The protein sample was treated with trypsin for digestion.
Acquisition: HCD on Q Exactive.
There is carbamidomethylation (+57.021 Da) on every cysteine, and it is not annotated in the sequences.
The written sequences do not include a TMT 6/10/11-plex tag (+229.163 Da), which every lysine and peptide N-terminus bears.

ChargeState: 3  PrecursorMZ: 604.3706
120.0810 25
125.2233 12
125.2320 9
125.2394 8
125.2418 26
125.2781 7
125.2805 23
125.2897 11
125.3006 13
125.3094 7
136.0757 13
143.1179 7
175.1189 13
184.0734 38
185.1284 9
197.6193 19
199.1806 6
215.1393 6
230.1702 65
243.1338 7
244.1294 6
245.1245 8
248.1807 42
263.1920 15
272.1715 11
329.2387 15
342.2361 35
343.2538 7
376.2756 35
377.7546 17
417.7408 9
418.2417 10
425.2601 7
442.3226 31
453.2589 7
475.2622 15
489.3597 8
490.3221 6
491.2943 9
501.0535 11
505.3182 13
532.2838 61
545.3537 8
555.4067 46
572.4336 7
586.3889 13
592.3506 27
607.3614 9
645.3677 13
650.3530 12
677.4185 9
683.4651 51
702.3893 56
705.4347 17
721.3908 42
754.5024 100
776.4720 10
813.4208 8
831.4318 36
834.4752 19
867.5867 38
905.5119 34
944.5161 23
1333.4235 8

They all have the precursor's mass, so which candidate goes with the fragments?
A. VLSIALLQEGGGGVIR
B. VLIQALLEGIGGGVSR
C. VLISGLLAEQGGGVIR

B = VLIQALLEGIGGGVSR. Tally of matched b and y ions: 3 for A, 14 for B and 4 for C.

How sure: 99%
Ion assignments: 175.1189 y_1+; 418.2417 y_4+; 475.2622 y_5+; 532.2838 y_6+; 645.3677 y_7+; 702.3893 y_8+; 831.4318 y_9+; 944.5161 y_10+; 329.2387 b_1+; 442.3226 b_2+; 555.4067 b_3+; 683.4651 b_4+; 754.5024 b_5+; 867.5867 b_6+; 245.1245 y_2-NH3+; 813.4208 y_9-H2O+; 185.1284 internal AL; 215.1393 internal LE-CO; 243.1338 internal LE; 244.1294 internal GVS; 230.1702 cleaved tag